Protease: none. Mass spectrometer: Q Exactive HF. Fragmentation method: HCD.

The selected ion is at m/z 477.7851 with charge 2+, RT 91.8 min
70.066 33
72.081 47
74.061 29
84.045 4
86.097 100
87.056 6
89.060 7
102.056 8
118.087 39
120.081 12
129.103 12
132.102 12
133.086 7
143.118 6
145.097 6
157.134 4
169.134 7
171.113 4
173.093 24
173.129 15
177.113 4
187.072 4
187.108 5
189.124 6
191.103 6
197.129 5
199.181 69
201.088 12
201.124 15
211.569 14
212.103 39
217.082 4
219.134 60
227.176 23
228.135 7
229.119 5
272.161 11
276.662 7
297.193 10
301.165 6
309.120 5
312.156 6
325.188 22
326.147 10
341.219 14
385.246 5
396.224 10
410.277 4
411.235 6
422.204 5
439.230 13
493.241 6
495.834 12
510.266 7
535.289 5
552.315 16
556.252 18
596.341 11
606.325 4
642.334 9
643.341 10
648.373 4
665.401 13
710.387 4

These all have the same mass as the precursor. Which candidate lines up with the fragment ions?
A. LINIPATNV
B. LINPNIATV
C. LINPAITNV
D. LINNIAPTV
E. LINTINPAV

Candidate B.

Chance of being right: 99%
Peak assignments:
118.087  y1
219.134  y2
227.176  b2
341.219  b3
552.315  b5
665.401  b6
201.124  y2-18
272.161  y3-18
385.246  y4-18
596.341  y6-18
710.387  y7-18
535.289  b5-17
648.373  b6-17
199.181  a2
145.097  internal AT-28
173.093  internal AT
212.103  internal NP
228.135  internal IN
325.188  internal INP
326.147  internal NPN
396.224  internal PNIA
439.230  internal INPN
70.066  imm P
72.081  imm V
74.061  imm T
86.097  imm L/I
87.056  imm N